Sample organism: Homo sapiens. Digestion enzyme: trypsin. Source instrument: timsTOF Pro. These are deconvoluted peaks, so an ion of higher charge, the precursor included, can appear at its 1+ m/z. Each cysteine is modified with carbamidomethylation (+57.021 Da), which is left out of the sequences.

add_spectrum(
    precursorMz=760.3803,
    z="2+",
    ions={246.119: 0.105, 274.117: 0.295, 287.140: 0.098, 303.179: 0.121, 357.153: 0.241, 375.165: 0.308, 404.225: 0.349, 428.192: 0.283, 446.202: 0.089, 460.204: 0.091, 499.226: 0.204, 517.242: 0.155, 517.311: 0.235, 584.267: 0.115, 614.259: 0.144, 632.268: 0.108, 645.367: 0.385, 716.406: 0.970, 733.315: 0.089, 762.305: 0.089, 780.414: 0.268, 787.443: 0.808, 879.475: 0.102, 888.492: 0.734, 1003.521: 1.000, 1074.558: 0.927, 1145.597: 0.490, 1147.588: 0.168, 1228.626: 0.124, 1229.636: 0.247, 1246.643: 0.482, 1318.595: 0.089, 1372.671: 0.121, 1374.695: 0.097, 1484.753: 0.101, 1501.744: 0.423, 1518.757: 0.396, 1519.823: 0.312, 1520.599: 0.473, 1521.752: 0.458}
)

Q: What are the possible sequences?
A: SWTAADTAAQITQR
Match confidence: 99%

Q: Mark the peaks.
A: {"b2": 274.117, "y2": 303.179, "b3-H2O": 357.153, "b3": 375.165, "y3": 404.225, "b4-H2O": 428.192, "b4": 446.202, "b5-H2O": 499.226, "b5": 517.242, "y4": 517.311, "b6-H2O": 614.259, "b6": 632.268, "y5": 645.367, "y6": 716.406, "b7": 733.315, "y7": 787.443, "y8": 888.492, "y9": 1003.521, "y10": 1074.558, "y11": 1145.597, "y12-H2O": 1228.626, "y12": 1246.643}

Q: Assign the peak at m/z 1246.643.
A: The ion at m/z 1246.643 is y12, corresponding to the last 12 residues (TAADTAAQITQR), charge 1+.

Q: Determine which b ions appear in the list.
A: b2, b3, b4, b5, b6 and b7.

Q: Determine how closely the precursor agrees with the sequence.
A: The theoretical m/z is 760.3786, which gives an error of +2.2 ppm.